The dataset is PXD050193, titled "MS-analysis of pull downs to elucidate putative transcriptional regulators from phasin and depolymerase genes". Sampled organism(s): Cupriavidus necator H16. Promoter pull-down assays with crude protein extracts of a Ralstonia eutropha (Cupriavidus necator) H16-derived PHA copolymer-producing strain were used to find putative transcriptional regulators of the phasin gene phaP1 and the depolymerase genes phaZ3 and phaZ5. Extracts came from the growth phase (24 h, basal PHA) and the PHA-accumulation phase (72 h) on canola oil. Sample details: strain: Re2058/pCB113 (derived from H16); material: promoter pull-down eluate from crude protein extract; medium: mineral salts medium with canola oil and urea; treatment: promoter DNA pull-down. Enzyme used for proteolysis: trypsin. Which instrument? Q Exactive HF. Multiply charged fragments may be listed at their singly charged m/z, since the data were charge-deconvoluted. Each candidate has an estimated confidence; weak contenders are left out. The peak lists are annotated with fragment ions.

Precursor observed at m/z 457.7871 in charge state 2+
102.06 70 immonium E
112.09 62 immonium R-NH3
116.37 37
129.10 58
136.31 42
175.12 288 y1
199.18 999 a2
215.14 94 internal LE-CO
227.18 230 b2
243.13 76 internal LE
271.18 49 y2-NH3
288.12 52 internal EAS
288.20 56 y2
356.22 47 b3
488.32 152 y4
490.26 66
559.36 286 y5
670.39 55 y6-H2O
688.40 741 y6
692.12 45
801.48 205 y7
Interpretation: LLEASLLR 99%
Modifications: none; Molecular formula: C41H75N11O12; Theoretical neutral mass: 913.5597 Da; Mass error: -0.0 ppm; Share of listed intensity explained: 93%; Cleavages seen: 6 of 7; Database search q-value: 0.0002; Protein's organism: Cupriavidus necator; Residues the ladder does not order: S5-L6